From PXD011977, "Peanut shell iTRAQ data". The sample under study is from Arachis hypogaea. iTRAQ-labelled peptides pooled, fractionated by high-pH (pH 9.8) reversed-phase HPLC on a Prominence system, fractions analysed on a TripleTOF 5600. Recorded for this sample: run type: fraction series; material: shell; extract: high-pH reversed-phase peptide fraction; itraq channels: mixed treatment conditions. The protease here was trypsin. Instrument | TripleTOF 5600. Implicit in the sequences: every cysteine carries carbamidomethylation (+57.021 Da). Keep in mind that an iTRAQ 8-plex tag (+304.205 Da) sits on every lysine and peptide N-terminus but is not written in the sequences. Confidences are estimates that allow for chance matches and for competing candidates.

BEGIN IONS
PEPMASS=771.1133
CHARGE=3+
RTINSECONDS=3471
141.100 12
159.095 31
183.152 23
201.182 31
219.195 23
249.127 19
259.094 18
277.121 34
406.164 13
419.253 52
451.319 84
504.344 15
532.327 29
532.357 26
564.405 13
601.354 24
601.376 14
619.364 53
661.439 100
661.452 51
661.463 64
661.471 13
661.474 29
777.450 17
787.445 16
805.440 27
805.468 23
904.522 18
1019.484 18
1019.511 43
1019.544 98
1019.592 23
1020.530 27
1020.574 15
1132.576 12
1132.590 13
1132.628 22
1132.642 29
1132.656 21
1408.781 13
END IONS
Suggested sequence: NLSWVDIFEEIPIK
Confidence in the match: 0.99
Not ruled out: none in contention
Molecular formula: C95[13C]14H171N23[15N]2O29 | Calculated mass: 2310.3085 Da | Share of listed intensity explained: 41% | Cleavages seen: 9 of 13 | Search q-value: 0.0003 | Protein match: Eukaryotic translation initiation factor 3 subunit H (Ahy_Scaffold8g108563, A0A444WNH7) | Residues: 176-189 | Species: Arachis hypogaea | Measured neutral mass: 2310.318 Da
Peaks accounted for:
m/z 419.25: b1
m/z 451.32: y1
m/z 504.34: a2
m/z 564.41: y2
m/z 601.35: b3-H2O
m/z 619.36: b3
m/z 661.45: y3
m/z 777.45: a4
m/z 787.45: b4-H2O
m/z 805.44: b4
m/z 904.52: b5
m/z 1019.54: b6
m/z 1132.63: b7